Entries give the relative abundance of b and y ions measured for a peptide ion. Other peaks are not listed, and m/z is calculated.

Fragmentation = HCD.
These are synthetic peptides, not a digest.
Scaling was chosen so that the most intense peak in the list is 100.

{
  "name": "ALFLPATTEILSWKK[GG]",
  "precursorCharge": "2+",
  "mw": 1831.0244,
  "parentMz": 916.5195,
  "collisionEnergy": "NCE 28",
  "data": [[185.128,14,"b2"],[261.156,11,"y1"],[332.197,94,"b3"],[389.251,7,"y2"],[445.281,16,"b4"],[575.330,8,"y3"],[662.362,15,"y4"],[694.383,38,"y11 2+"],[750.925,12,"y12 2+"],[775.446,14,"y5"],[888.530,8,"y6"],[944.509,5,"b9"],[1017.573,8,"y7"],[1118.620,13,"y8"],[1219.668,8,"y9"],[1290.705,7,"y10"],[1387.758,100,"y11"]]
}

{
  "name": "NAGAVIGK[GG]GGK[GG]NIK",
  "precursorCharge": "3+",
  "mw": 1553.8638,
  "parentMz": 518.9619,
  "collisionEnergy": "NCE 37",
  "data": [[147.113,15,"y1"],[186.087,41,"b2"],[243.109,17,"b3"],[260.197,7,"y2"],[314.146,12,"b4"],[337.203,3,"y5 2+"],[365.714,2,"y6 2+"],[374.240,10,"y3"],[486.783,23,"y7 2+"],[515.294,33,"y8 2+"],[571.836,27,"y9 2+"],[616.378,11,"y4"],[621.370,5,"y10 2+"],[656.888,5,"y11 2+"],[673.399,24,"y5"],[685.399,4,"y12 2+"],[730.421,100,"y6"],[972.559,22,"y7"],[1029.580,78,"y8"],[1142.664,18,"y9"]]
}

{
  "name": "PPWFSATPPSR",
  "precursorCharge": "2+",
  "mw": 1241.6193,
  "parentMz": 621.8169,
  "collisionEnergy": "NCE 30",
  "data": [[175.119,11,"y1"],[195.113,11,"b2"],[359.204,3,"y3"],[381.192,17,"b3"],[456.257,51,"y4"],[524.764,6,"y9 2+"],[528.261,15,"b4"],[557.304,26,"y5"],[573.291,86,"y10 2+"],[615.293,6,"b5"],[628.341,26,"y6"],[686.330,6,"b6"],[715.373,83,"y7"],[787.377,14,"b7"],[862.442,100,"y8"],[1048.521,49,"y9"],[1068.515,2,"b10"],[1145.574,35,"y10"]]
}

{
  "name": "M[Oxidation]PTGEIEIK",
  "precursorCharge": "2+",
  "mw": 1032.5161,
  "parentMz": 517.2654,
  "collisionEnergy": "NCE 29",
  "data": [[147.113,56,"y1"],[245.095,70,"b2"],[260.197,100,"y2"],[346.143,9,"b3"],[389.239,36,"y3"],[395.221,3,"y7 2+"],[443.748,48,"y8 2+"],[502.324,33,"y4"],[532.207,8,"b5"],[631.366,11,"y5"],[645.291,9,"b6"],[688.388,56,"y6"],[774.334,29,"b7"],[789.435,66,"y7"],[886.488,52,"y8"]]
}

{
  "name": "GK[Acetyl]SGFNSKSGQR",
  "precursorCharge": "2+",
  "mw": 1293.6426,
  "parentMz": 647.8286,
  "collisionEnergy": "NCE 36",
  "data": [[175.119,9,"y1"],[228.134,45,"b2"],[315.166,12,"b3"],[360.199,9,"y3"],[447.231,26,"y4"],[490.749,7,"y9 2+"],[534.265,18,"y10 2+"],[575.326,10,"y5"],[662.358,27,"y6"],[776.401,46,"y7"],[923.469,11,"y8"],[980.491,38,"y9"],[1067.523,100,"y10"]]
}

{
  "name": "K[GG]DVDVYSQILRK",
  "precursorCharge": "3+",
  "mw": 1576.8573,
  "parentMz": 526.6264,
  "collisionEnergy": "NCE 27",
  "data": [[147.113,15,"y1"],[265.195,6,"y4 2+"],[303.214,11,"y2"],[329.224,6,"y5 2+"],[358.172,13,"b2"],[372.740,39,"y6 2+"],[416.298,50,"y3"],[417.703,4,"b6 2+"],[454.272,26,"y7 2+"],[457.241,7,"b3"],[461.219,6,"b7 2+"],[503.806,36,"y8 2+"],[529.382,57,"y4"],[561.319,23,"y9 2+"],[572.267,28,"b4"],[610.854,73,"y10 2+"],[657.441,51,"y5"],[668.367,90,"y11 2+"],[671.336,100,"b5"],[716.383,7,"b11 2+"],[744.473,78,"y6"],[834.399,31,"b6"],[907.536,22,"y7"],[921.431,7,"b7"],[1006.604,4,"y8"],[1049.490,9,"b8"],[1162.574,4,"b9"]]
}

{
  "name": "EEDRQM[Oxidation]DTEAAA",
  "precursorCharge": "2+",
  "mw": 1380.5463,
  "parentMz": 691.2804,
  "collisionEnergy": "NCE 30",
  "data": [[161.092,90,"y2"],[232.129,21,"y3"],[259.092,10,"b2"],[460.674,8,"b7 2+"],[511.198,61,"b8 2+"],[530.221,14,"b4"],[562.238,12,"y10 2+"],[575.719,100,"b9 2+"],[611.238,86,"b10 2+"],[646.757,9,"b11 2+"],[658.279,12,"b5"],[805.315,20,"b6"],[920.341,36,"b7"],[1021.389,35,"b8"],[1150.432,78,"b9"],[1221.469,68,"b10"]]
}

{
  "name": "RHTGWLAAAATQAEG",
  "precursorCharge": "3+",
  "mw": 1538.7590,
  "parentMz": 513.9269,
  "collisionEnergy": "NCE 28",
  "data": [[205.082,16,"y2"],[276.119,13,"y3"],[294.167,3,"b2"],[319.662,12,"b5 2+"],[376.204,32,"b6 2+"],[395.215,3,"b3"],[411.722,48,"b7 2+"],[447.241,73,"b8 2+"],[452.236,3,"b4"],[482.759,100,"b9 2+"],[505.225,3,"y5"],[518.278,69,"b10 2+"],[568.802,42,"b11 2+"],[632.831,46,"b12 2+"],[638.316,24,"b5"],[668.349,43,"b13 2+"],[751.400,12,"b6"],[822.437,14,"b7"],[893.474,11,"b8"],[964.511,11,"b9"],[1035.548,11,"b10"],[1136.596,4,"b11"]]
}

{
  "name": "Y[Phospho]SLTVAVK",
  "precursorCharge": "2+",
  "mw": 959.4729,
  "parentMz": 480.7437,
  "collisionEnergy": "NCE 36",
  "data": [[147.113,100,"y1"],[246.181,57,"y2"],[317.218,83,"y3"],[331.069,22,"b2"],[416.287,43,"y4"],[444.153,2,"b3"],[517.334,68,"y5"],[545.201,6,"b4"],[630.419,42,"y6"],[717.451,38,"y7"]]
}

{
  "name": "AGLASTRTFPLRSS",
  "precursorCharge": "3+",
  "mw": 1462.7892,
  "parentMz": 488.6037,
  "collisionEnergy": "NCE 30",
  "data": [[106.050,1,"y1"],[129.066,3,"b2"],[193.082,1,"y2"],[242.150,9,"b3"],[280.164,4,"y5 2+"],[313.187,2,"b4"],[462.267,1,"y4"],[482.272,1,"y8 2+"],[532.796,6,"y9 2+"],[559.320,14,"y5"],[576.312,49,"y10 2+"],[611.831,100,"y11 2+"],[668.373,21,"y12 2+"],[696.883,38,"y13 2+"],[706.388,1,"y6"],[758.416,1,"b8"],[807.436,2,"y7"]]
}

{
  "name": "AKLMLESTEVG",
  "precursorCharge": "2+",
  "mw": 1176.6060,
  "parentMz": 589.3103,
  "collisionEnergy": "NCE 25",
  "data": [[175.108,29,"y2"],[200.139,5,"b2"],[304.150,1,"y3"],[313.223,2,"b3"],[444.264,6,"b4"],[492.230,4,"y5"],[502.260,14,"b9 2+"],[551.794,6,"b10 2+"],[557.348,9,"b5"],[621.273,3,"y6"],[686.391,15,"b6"],[734.357,2,"y7"],[773.423,4,"b7"],[874.470,10,"b8"],[978.481,2,"y9"],[1003.513,100,"b9"]]
}